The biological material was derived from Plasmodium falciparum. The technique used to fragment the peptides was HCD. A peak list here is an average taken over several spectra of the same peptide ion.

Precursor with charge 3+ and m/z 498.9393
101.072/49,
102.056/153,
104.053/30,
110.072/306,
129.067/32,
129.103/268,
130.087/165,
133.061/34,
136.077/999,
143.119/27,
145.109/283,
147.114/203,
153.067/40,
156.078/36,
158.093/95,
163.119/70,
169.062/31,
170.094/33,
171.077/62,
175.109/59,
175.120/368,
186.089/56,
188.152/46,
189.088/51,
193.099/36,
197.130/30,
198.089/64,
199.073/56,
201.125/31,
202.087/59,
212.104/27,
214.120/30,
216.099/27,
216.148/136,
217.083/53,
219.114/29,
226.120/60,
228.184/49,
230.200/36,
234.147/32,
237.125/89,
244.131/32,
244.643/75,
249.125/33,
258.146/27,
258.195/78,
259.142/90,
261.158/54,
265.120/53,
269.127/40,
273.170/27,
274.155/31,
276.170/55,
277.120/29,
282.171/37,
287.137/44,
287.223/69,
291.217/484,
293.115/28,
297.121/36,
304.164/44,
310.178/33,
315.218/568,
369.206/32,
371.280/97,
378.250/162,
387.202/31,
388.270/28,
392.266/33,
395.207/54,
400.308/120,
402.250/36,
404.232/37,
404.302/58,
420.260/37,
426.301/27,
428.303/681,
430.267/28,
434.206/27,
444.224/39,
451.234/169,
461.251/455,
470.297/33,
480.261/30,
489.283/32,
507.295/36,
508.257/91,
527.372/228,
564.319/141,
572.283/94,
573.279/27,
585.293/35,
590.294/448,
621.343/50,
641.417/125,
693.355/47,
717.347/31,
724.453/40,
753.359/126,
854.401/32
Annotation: imm. Y 136.08; b3 428.30; b2 315.22; y4 461.25; y5 590.29; y1 175.12; cleaved tag 145.11; b4 527.37; imm. E 102.06; b1 216.15; y6 753.36; b5 641.42; a3 400.31; y1-17 158.09; y5-18 572.28; y2-17 259.14; internal TY-28 237.13; a2 287.22; internal NT-18 198.09; internal GQ 186.09; y2 276.17; internal TY 265.12; imm. Q 101.07; a1 188.15; y5-17(2+) 287.14; b6-18 724.45; y4-17 444.22; y3 404.23; y7 854.40; y3-17 387.20; internal VN 214.12; internal YE 293.12; internal NT 216.10; y5-18 M+1 573.28
Shortlist:
1. (+144.10)-AVIVNTYEGQTR, probability 99%
Formula: C62[13C]3H107N18[15N]O21 | Theoretical neutral mass: 1493.7960 Da | Share of listed intensity explained: 57% | Backbone bonds with an ion: 11 of 11